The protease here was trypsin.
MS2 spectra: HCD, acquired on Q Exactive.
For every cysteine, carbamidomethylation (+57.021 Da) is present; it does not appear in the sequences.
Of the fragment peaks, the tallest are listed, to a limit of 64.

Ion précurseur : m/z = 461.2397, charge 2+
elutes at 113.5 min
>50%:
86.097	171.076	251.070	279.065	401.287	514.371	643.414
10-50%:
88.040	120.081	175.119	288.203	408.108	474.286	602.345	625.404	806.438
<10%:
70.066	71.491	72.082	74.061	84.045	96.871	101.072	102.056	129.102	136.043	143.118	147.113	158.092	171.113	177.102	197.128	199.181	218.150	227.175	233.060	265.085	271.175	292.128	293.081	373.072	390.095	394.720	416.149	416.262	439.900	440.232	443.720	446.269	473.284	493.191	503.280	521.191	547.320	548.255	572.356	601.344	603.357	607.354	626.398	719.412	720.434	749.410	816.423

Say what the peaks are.
b2 at 279.065, y5 at 643.414, immonium L/I at 86.097, y3 at 401.287, y4 at 514.371, a2 at 251.070, y1 at 175.119, b3 at 408.108, y2 at 288.203, a1 at 88.040, y6 at 806.438, y5-H2O at 625.404, b4 at 521.191, int(M[+31.9898]E) at 293.081, y2-NH3 at 271.175, immonium E at 102.056, int(II-CO) at 199.181, int(M[+31.9898]E-CO) at 265.085, b3-H2O at 390.095, y6-H2O++ at 394.720, immonium E-H2O at 84.045, int(II) at 227.175, y1-NH3 at 158.092

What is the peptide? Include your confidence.
DM[+31.9898]EIILR - strong, 90%

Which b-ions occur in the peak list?
b2, b3 and b4.

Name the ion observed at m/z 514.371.
Identity of m/z 514.371: y4 - the last 4 residues (IILR), charge 1+.